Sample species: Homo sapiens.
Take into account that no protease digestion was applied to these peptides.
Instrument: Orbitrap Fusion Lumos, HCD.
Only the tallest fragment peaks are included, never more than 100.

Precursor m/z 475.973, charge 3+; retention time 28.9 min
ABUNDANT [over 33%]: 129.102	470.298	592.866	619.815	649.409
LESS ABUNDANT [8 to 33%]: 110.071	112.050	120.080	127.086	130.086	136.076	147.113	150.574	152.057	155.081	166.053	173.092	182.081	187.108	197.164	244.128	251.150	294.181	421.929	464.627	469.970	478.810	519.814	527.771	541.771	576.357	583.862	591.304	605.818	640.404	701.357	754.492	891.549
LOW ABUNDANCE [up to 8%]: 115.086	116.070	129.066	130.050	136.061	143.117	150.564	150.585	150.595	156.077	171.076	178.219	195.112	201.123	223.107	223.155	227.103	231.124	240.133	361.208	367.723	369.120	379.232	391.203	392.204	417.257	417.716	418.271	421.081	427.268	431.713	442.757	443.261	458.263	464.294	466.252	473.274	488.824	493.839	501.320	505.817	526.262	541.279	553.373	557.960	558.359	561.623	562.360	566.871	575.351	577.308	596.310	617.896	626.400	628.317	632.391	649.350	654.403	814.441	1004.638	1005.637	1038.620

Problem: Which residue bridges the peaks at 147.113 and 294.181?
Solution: The residue matching the gap of 147.068 is phenylalanine (F), residue mass 147.068.

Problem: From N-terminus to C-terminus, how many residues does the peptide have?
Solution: It contains 11 residues.

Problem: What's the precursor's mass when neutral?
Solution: Subtract 1.00728 from the m/z and multiply the result by 3: 1424.897 Da.

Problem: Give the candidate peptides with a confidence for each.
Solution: KIIDRKKHIFK (prob. 99%)

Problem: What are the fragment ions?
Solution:
y1: 147.113
y2: 294.181
y7++: 478.810
y9++: 592.866
y10++: 649.409
b4: 470.298
b5: 626.400
b6: 754.492
b9++: 566.871
b10++: 640.404
y1-H2O: 129.102
y1-NH3: 130.086
y9-H2O++: 583.862
b8-H2O++: 501.320
b9-NH3++: 558.359
parent-H2O+++: 469.970
imm(H): 110.071
imm(F): 120.080

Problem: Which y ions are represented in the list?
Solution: y1, y2, y7, y9 and y10.

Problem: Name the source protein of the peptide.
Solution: Long-chain-fatty-acid--CoA ligase 1 (ACSL1, P33121), residues 551 to 561 (not unique: other genes encoding it, 1).

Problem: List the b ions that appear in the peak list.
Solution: b4, b5, b6, b9 and b10.